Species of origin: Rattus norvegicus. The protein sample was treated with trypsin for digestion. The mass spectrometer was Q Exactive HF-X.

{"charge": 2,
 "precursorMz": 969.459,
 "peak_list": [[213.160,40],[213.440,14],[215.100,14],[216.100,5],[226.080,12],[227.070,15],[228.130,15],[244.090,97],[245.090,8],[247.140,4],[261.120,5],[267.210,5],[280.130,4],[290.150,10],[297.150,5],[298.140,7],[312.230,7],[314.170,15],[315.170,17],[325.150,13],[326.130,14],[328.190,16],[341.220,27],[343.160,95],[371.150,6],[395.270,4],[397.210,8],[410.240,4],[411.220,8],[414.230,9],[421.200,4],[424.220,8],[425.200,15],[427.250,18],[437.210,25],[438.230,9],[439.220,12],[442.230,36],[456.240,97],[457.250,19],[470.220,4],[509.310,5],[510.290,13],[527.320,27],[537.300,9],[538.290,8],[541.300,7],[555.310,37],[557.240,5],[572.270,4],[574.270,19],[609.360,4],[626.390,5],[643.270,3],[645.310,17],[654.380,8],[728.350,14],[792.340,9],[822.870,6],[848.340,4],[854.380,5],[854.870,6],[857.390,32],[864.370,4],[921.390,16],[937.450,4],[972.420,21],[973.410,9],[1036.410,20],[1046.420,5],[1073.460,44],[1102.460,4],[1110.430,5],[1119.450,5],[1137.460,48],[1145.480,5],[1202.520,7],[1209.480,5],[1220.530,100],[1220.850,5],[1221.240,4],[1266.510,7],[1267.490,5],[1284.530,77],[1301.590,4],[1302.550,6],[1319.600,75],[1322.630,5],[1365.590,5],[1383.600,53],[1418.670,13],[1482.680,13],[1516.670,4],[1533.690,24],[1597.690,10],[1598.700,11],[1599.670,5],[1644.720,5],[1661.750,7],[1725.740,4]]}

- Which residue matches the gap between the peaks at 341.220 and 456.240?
  gap=115.020; residue=aspartate (D); residue mass=115.027

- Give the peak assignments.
  290.150 y2 +DR, 437.210 y3 +F, 574.270 y4 +H, 645.310 y5 +A, 792.340 y6 +M(+15.99), 921.390 y7 +E, 1036.410 y8 +D, 1137.460 y9 +T, 1284.530 y10 +F, 1383.600 y11 +V, 1482.680 y12 +V, 1597.690 y13 +D, 1725.740 y14 +Q, 213.160 b2 +LV, 341.220 b3 +Q, 456.240 b4 +D, 555.310 b5 +V, 654.380 b6 +V, 557.240 y4-NH3, 728.350 y6-CH4SO, 857.390 y7-CH4SO, 972.420 y8-CH4SO, 1073.460 y9-CH4SO, 1119.450 y9-H2O, 1220.530 y10-CH4SO, 1266.510 y10-H2O, 1267.490 y10-NH3, 1319.600 y11-CH4SO, 1365.590 y11-H2O, 1418.670 y12-CH4SO, 1533.690 y13-CH4SO, 1661.750 y14-CH4SO, 854.380 y14-H2O++, 854.870 y14-NH3++, 438.230 b4-H2O, 439.220 b4-NH3, 537.300 b5-H2O, 538.290 b5-NH3, 527.320 a5, 626.390 a6, 937.450 parent-CH4SO++, 314.170 internal DVV, 343.160 internal VQD, 442.230 internal VQDV, 1598.700 y13 M+1

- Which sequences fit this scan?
  LVQDVVFTDEM(+15.99)AHFDR
Estimated probability: 99%

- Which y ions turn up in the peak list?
  y2, y3, y4, y5, y6, y7, y8, y9, y10, y11, y12, y13 and y14.

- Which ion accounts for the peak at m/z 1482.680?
  The identity of the m/z 1482.680 peak is y12: the last 12 residues (VVFTDEMAHFDR), charge 1+.